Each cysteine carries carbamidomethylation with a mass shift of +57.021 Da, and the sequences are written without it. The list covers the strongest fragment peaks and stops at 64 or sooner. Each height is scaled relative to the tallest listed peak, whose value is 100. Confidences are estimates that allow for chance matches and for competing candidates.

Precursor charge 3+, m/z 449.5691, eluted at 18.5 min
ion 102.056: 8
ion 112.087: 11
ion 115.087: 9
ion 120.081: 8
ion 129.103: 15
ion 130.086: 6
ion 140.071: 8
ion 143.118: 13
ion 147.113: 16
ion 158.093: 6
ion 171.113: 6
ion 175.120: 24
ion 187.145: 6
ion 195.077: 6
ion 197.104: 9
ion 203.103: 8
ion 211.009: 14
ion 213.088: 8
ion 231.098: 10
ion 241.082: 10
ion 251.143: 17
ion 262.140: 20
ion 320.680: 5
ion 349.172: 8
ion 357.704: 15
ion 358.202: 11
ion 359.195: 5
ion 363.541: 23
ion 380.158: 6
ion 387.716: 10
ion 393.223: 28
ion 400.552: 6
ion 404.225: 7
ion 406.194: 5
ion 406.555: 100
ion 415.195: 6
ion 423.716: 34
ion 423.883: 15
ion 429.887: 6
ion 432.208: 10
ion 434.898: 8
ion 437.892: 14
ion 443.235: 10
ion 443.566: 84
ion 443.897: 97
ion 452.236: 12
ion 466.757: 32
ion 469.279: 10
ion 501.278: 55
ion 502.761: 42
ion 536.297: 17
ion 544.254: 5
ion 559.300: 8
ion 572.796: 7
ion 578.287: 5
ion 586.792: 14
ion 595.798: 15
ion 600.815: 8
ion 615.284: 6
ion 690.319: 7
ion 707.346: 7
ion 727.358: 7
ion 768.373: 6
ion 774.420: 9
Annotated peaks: 175.120 [y1+]; 404.225 [y3+]; 501.278 [y4+]; 251.143 [y4++]; 357.704 [y6++]; 393.223 [y7++]; 466.757 [y8++]; 363.541 [y9+++]; 406.555 [y10+++]; 415.195 [b3+]; 690.319 [b6+]; 423.716 [b7++]; 586.792 [b10++]; 158.093 [y1-NH3+]; 320.680 [y5-NH3++]; 536.297 [y9-NH3++]; 600.815 [y10-NH3++]; 241.082 [b2-H2O+]; 544.254 [b4-H2O+]; 615.284 [b5-H2O+]; 578.287 [b10-NH3++]; 102.056 [a1+]; 231.098 [a2+]; 443.566 [precursor-H2O+++]; 443.897 [precursor-NH3+++]; 112.087 [imm. R-NH3]; 120.081 [imm. F]
Putative peptide: EERFAGRPTQR (secure, 99%)
Molecular formula: C56H91N21O18 | Monoisotopic mass: 1345.6851 Da | Bond coverage: 9 of 10 | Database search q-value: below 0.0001 | From protein: Dimethylglycine dehydrogenase, mitochondrial (Dmgdh, Q9DBT9) | Observed mass: 1345.685 Da | Stretches of unproven order: T9-Q10

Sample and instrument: Sample source (organism): Mus musculus. Recorded for this sample: material: primary hepatocytes; genotype: liver-specific Cluh knockout. The proteins underwent trypsin digestion. Fragmentation by HCD; spectra measured on Q Exactive.